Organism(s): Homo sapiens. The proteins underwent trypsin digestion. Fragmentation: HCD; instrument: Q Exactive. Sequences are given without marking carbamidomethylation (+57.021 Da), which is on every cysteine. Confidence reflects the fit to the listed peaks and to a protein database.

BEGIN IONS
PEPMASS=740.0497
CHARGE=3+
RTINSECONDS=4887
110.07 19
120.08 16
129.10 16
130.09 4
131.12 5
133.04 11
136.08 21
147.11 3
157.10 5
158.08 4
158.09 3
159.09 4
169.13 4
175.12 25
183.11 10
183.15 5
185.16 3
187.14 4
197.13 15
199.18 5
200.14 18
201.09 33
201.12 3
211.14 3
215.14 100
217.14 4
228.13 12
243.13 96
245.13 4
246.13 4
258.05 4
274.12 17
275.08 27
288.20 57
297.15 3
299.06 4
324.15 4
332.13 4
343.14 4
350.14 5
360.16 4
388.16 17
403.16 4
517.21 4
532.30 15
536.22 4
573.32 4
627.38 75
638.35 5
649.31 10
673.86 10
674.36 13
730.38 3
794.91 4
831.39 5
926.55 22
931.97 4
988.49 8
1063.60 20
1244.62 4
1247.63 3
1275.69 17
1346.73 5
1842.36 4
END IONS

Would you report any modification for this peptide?
No, nothing to report.

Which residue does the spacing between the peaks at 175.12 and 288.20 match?
The difference is 113.08, which corresponds to leucine or isoleucine (L/I), residue mass 113.08.

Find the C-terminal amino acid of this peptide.
R = arginine.

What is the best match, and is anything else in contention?
IEICNIEAPDHWLPLEIR, firm, 99%

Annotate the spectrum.
y1 175.12, y2 288.20, y5 627.38, y7 926.55, y8 1063.60, y8++ 532.30, y10 1275.69, y10++ 638.35, y11 1346.73, y11++ 673.86, y13++ 794.91, y15++ 931.97, y16++ 988.49, b2 243.13, y1-NH3 158.09, a2 215.14, int LP-CO 183.15, int NI-CO 200.14, int EA 201.09, int LP 211.14, int NI 228.13, int IC-CO 246.13, int IC 274.12, int CN 275.08, int HW 324.15, int PDH 350.14, int ICN 388.16, int EIC 403.16, int EICN 517.21, int PDHW 536.22, int PDHWL 649.31, imm(H) 110.07, imm(C(cam)) 133.04, imm(W) 159.09, y11++ M+1 674.36

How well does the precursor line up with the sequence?
That is an error of +0.9 ppm, since the calculated m/z is 740.0490.

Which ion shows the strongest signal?
Assignment for m/z 215.14: a2, i.e. the first 2 residues (IE), charge 1+, minus CO.

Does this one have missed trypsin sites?
Missed cleavages: none.